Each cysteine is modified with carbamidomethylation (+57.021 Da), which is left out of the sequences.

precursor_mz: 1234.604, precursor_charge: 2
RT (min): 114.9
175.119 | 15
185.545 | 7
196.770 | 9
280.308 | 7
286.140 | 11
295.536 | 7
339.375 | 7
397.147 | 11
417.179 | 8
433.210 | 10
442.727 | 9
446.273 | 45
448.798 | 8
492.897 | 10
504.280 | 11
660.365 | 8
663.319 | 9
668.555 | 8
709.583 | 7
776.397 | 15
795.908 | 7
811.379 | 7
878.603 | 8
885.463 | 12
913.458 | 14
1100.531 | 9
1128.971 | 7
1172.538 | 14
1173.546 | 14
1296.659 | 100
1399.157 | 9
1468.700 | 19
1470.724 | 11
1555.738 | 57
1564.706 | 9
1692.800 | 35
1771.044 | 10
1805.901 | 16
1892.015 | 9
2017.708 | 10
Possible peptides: {"FVDGLMIHSGDPVNYYVDTAVR": "high"}
Modified residues: none; Formula: C111H166N28O34S; Explained intensity: 66%; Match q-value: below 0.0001; From protein: DNA-(apurinic or apyrimidinic site) lyase (rps3, A0A8C4E1Y0); Residues whose order the peaks leave open: F1-M6, G10-D11, P12-V13, N14-Y16, V17-D18, T19-V21
Ions assigned:
y1	175.119
y4	446.273
y6	660.365
y9	1100.531
y11	1296.659
y13	1468.700
y14	1555.738
y15	1692.800
b6	663.319
b7	776.397
b8	913.458
b11	1172.538
a8	885.463
int DGL	286.140
int HSGD	397.147
int DGLM	417.179
b11 isotope	1173.546

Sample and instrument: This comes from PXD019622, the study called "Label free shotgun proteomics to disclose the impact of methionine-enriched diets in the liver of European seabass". Sampled organism(s): Dicentrarchus labrax. Experimental condition: material: liver; time: 85 days of feeding. Cleavage enzyme: trypsin. Acquisition instrument: Q Exactive.